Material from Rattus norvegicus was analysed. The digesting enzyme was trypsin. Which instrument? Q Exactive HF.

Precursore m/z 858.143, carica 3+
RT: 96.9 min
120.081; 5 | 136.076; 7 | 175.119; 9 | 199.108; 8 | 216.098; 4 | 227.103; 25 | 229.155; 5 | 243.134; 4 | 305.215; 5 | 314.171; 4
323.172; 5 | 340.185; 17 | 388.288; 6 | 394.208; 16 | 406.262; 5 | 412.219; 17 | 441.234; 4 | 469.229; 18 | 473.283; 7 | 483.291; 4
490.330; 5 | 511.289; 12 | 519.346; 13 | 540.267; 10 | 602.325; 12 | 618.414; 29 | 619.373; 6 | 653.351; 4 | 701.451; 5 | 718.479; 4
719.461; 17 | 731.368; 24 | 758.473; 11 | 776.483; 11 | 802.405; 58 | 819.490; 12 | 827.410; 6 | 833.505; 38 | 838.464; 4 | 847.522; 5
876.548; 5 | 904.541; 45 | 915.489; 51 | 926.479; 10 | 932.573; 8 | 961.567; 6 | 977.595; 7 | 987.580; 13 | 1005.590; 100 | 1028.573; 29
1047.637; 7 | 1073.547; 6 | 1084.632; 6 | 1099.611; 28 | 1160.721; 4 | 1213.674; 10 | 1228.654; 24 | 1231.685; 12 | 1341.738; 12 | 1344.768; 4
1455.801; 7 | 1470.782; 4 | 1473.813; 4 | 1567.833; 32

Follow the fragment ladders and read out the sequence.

Precursor neutral mass is 2571.407 Da (m/z 858.143, charge state 3+).

The y series goes from the C-terminus, and its starting value is water plus a proton (19.018):
y1 175.119: +156.101 = R
y(n) 473.283: +298.164 = residues left unassigned
y(n) 602.325: +129.042 = E
y(n) 731.368: +129.043 = E
y(n) 802.405: +71.037 = A
y(n) 915.489: +113.084 = L/I
y(n) 1028.573: +113.084 = L/I
y(n) 1099.611: +71.038 = A
y(n) 1228.654: +129.043 = E
y(n) 1341.738: +113.084 = L/I
y(n) 1470.782: +129.044 = E
y(n) 1567.833: +97.051 = P
Final y -> MH+: 1004.58 = residues left unassigned

b-ion series, N-terminus onward, starting at 1.007 (a proton):
b1 406.262: +405.255 = T with the terminal +304.21
b2 519.346: +113.084 = L/I
b3 618.414: +99.068 = V
b4 719.461: +101.047 = T
b5 776.483: +57.022 = G
b6 833.505: +57.022 = G
b7 904.541: +71.036 = A
b8 1005.590: +101.049 = T
b10 1231.685: +226.095 = a gap that fits E + P (order open)
b11 1344.768: +113.083 = L/I
b12 1473.813: +129.045 = E

Together the steps give [TMTpro]-TLVTGGATPELEALLAEE[298.164]R, with each open stretch written as its mass. Read L as L or I.

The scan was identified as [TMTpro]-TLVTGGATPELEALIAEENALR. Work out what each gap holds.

- NAL: calculated 298.164, observed 298.164
Calculated mass 2571.408 Da; observed 2571.407 Da.

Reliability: 0.99
Ion assignments:
175.119: y1+
199.108: int. TP
216.098: int. TGG
227.103: int. PE
243.134: int. EL
305.215: tag ion
314.171: int. LEA
340.185: int. PEL
406.262: b1+
441.234: int. TPEL
469.229: int. PELE
473.283: y4+
519.346: b2+
540.267: int. PELEA
602.325: y5+
618.414: b3+
653.351: int. PELEAL
701.451: b4-H2O+
719.461: b4+
731.368: y6+
758.473: b5-H2O+
776.483: b5+
802.405: y7+
833.505: b6+
876.548: a7+
904.541: b7+
915.489: y8+
977.595: a8+
987.580: b8-H2O+
1005.590: b8+
1028.573: y9+
1084.632: b9-H2O+
1099.611: y10+
1213.674: b10-H2O+
1228.654: y11+
1231.685: b10+
1341.738: y12+
1344.768: b11+
1455.801: b12-H2O+
1470.782: y13+
1473.813: b12+
1567.833: y14+